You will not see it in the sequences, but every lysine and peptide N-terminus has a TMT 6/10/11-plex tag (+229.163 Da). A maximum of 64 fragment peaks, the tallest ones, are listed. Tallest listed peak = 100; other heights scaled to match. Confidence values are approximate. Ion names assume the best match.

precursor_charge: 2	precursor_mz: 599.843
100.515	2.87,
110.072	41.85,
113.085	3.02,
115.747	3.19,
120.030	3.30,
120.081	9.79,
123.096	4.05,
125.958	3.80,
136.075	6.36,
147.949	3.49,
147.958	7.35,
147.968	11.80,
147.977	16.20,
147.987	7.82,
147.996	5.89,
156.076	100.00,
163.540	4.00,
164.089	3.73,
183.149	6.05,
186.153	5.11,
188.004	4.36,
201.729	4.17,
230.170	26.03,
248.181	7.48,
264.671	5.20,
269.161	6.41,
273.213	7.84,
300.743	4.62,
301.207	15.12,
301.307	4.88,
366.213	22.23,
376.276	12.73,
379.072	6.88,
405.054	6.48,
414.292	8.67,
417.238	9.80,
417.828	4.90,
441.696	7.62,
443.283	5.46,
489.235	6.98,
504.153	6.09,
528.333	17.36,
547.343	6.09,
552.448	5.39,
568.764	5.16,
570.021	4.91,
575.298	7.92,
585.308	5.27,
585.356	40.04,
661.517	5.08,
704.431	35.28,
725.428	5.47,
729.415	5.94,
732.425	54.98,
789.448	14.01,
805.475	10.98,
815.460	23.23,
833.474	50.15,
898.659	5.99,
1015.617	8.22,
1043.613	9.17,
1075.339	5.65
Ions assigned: 156.076 [y1], 269.161 [y2], 366.213 [y3], 301.207 [b1], 414.292 [b2], 528.333 [b3], 585.356 [b4], 732.425 [b5], 833.474 [b6], 1043.613 [b8], 815.460 [b6-H2O], 273.213 [a1], 704.431 [a5], 805.475 [a6], 1015.617 [a8], 110.072 [H immonium], 120.081 [F immonium], 230.170 [tag ion]
Plausible peptides:
1. ALNGFTPLH [99%]
Mods: only the fixed ones
Bonds covered: 8 of 8
Cleavage: one end was not made by the enzyme
Order not shown by the fragments: none

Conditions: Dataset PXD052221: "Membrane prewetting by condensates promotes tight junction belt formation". Source organism: Canis lupus familiaris. The sample: strain: MDCK-II. Protease used: trypsin. The experiment used Orbitrap Fusion Lumos as its mass spectrometer.